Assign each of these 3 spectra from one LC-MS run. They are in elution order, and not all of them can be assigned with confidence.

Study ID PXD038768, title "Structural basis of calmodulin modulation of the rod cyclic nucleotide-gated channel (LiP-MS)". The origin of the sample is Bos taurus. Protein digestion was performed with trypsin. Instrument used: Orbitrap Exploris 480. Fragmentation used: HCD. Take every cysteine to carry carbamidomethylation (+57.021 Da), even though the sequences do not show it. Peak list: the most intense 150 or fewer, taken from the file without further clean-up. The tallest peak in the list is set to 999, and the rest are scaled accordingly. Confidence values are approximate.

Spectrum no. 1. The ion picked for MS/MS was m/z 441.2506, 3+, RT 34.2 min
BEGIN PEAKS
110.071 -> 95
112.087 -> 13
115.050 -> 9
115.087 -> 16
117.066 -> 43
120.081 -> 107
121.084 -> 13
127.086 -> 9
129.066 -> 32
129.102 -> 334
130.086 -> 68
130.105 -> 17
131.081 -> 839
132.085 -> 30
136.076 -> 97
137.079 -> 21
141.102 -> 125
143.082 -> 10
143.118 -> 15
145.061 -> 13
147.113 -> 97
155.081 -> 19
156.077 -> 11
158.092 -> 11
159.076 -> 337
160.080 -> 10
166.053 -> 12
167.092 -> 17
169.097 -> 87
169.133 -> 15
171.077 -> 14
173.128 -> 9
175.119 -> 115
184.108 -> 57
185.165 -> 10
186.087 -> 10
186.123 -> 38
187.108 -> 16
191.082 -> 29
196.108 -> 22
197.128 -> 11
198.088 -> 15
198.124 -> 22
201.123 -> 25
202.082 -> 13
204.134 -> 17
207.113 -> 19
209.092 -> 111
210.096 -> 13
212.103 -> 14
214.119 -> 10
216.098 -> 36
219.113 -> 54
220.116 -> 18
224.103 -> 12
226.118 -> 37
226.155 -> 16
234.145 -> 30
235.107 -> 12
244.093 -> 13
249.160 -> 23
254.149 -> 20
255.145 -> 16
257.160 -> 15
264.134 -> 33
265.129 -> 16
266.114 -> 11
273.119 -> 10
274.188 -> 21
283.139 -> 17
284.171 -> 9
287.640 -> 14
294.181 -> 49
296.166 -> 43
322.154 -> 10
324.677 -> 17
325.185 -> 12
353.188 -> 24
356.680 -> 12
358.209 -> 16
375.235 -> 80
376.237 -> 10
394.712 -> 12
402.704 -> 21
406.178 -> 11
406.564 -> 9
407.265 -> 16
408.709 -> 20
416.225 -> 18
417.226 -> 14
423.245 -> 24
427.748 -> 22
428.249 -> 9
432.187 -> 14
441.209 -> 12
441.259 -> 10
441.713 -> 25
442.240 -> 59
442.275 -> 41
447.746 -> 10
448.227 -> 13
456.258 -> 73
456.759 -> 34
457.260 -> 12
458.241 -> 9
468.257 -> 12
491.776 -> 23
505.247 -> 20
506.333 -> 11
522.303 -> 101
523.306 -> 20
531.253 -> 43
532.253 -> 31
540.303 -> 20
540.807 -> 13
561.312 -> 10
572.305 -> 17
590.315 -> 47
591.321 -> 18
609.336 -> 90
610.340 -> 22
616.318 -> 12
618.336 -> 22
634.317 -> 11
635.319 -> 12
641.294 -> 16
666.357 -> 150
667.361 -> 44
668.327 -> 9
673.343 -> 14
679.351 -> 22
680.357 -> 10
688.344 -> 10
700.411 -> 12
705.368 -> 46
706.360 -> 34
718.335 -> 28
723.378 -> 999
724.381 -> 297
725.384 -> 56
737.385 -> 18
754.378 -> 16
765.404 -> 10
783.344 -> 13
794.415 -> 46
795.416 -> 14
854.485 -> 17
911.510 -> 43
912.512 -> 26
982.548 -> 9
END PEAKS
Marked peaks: imm(H) at 110.07 | imm(F) at 120.08 | imm(F) 13C at 121.08 | y1-H2O+ at 129.10 | y1-NH3+ at 130.09 | y1-H2O+ 13C at 130.11 | y1+ at 147.11 | a2+ at 158.09 | b2+ at 186.09 | y3++ at 204.13 | b5-NH3++ at 226.12 | y2+ at 294.18 | y3+ at 407.27 | b8++ at 408.71 | y7++ at 427.75 | y7++ 13C at 428.25 | y8-NH3++ at 447.75 | y8++ at 456.26 | y8++ 13C at 456.76 | y8++ 13C2 at 457.26 | b9++ at 458.24 | b5+ at 468.26 | y4+ at 506.33 | b7+ at 679.35 | b7+ 13C at 680.36 | y7+ at 854.49 | y8+ at 911.51 | y8+ 13C at 912.51
Top hit: ANKPGPNHVIFK
Match confidence: possible
Other contenders: none close

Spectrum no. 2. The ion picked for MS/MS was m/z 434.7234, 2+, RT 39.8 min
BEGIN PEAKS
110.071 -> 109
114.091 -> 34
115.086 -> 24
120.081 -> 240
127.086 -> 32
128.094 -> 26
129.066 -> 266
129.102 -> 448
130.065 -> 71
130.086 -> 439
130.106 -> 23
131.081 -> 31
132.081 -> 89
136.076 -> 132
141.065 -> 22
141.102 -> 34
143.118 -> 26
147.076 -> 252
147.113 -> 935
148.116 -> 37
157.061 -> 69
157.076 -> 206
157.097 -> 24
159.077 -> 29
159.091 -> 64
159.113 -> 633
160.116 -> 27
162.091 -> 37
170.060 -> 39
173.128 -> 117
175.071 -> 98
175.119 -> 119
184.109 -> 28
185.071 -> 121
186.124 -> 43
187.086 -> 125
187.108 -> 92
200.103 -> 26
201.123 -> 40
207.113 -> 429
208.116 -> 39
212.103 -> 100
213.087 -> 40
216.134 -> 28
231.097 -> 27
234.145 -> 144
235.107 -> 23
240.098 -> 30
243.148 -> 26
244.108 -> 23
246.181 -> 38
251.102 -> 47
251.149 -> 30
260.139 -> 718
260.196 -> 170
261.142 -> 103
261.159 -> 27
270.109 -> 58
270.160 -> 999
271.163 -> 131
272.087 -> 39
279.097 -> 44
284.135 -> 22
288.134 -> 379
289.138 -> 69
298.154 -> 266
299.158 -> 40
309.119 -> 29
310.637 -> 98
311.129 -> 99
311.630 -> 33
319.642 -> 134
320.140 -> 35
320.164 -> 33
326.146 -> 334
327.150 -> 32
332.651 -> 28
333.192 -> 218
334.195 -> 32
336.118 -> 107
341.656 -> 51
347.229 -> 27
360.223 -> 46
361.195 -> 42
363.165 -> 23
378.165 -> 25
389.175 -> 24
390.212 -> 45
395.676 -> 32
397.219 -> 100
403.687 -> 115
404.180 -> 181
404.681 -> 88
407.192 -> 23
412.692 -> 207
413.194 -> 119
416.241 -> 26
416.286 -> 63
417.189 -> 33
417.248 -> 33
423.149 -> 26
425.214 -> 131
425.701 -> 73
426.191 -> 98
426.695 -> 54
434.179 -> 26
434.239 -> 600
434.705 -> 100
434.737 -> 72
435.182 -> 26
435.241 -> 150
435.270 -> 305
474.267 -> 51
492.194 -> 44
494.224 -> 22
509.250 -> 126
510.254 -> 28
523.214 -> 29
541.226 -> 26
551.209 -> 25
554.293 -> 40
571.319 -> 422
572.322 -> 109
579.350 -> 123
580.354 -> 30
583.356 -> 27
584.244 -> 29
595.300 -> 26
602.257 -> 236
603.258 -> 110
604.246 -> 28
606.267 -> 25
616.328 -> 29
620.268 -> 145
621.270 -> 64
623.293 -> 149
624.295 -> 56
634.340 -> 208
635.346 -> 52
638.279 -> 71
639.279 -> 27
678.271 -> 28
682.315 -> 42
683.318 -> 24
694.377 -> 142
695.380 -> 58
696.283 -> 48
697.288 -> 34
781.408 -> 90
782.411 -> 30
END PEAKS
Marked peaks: y1-H2O+ at 129.10 | y1-NH3+ at 130.09 | y1-H2O+ 13C at 130.11 | imm(Y) at 136.08 | a2+ at 147.08 | y1+ at 147.11 | y1+ 13C at 148.12 | b2-H2O+ at 157.06 | b2+ at 175.07 | y2+ at 260.20 | b3-H2O+ at 272.09 | y4+ at 416.29 | y5+ at 579.35 | y5+ 13C at 580.35 | y6+ at 694.38 | y6+ 13C at 695.38 | y7+ at 781.41 | y7+ 13C at 782.41
Top hit: SSDYGVLK
Match confidence: confident
Other contenders: none close
Monoisotopic mass: 867.4338 Da; Explained intensity: 19%; Residues the ladder does not order: G5-V6

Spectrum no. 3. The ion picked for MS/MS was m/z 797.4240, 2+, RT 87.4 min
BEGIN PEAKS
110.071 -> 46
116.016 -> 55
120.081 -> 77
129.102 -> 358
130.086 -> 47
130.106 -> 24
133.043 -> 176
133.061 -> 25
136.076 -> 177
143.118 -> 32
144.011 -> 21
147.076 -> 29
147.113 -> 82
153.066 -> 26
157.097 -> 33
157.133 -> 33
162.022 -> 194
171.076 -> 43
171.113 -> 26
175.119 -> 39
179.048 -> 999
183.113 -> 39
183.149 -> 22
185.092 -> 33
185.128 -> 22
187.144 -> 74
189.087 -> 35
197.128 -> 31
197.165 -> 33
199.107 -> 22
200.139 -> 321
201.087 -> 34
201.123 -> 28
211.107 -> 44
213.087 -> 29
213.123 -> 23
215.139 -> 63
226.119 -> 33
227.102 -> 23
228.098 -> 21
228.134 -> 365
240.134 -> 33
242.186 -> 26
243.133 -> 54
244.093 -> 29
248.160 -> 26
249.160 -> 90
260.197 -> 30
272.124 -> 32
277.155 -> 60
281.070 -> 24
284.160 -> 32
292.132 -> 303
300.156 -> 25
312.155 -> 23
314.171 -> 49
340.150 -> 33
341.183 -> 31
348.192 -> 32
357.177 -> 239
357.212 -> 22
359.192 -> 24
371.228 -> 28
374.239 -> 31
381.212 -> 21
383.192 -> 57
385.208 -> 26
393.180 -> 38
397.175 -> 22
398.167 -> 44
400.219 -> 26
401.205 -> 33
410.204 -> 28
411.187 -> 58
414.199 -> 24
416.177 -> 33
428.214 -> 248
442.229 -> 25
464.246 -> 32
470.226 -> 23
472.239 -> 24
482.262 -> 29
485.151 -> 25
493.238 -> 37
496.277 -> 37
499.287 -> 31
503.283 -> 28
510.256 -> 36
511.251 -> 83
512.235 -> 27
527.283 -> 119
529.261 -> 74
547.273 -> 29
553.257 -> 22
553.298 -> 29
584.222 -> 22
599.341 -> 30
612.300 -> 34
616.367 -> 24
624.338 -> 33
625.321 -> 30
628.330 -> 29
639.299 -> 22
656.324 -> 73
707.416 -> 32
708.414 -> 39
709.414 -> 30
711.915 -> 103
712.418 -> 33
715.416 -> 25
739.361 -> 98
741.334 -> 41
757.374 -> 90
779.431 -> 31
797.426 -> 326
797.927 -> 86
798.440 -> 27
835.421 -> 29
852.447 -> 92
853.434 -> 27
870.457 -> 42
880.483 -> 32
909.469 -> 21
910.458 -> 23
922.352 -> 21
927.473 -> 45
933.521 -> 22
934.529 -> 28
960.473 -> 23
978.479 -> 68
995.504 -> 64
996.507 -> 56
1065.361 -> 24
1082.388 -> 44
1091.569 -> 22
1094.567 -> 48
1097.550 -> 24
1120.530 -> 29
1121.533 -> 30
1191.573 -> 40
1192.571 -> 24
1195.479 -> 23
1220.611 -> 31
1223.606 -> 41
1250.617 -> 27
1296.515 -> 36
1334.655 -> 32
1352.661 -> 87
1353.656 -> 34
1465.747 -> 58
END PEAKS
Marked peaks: y1-H2O+ at 129.10 | y1-NH3+ at 130.09 | y1-H2O+ 13C at 130.11 | imm(Y) at 136.08 | y1+ at 147.11 | b2+ at 242.19 | y2+ at 260.20 | y3-NH3+ at 357.21 | b3+ at 371.23 | y3+ at 374.24 | y6-H2O++ at 381.21 | b4-H2O+ at 482.26 | y4+ at 503.28 | b5+ at 599.34 | y5+ at 616.37 | y6+ at 779.43 | precursor++ at 797.43 | precursor++ 13C at 797.93 | y7+ at 880.48 | b8-H2O+ at 960.47 | b8+ at 978.48 | y8+ at 995.50 | y8+ 13C at 996.51 | b9+ at 1091.57 | y9+ at 1094.57 | b10+ at 1220.61 | y10+ at 1223.61 | b11+ at 1334.66 | y11+ at 1352.66 | y11+ 13C at 1353.66 | y12+ at 1465.75
Top hit: KLEEVDTYLENLK
Match confidence: probable
Other contenders: none close
Monoisotopic mass: 1592.8298 Da; Explained intensity: 22%; Residues the ladder does not order: none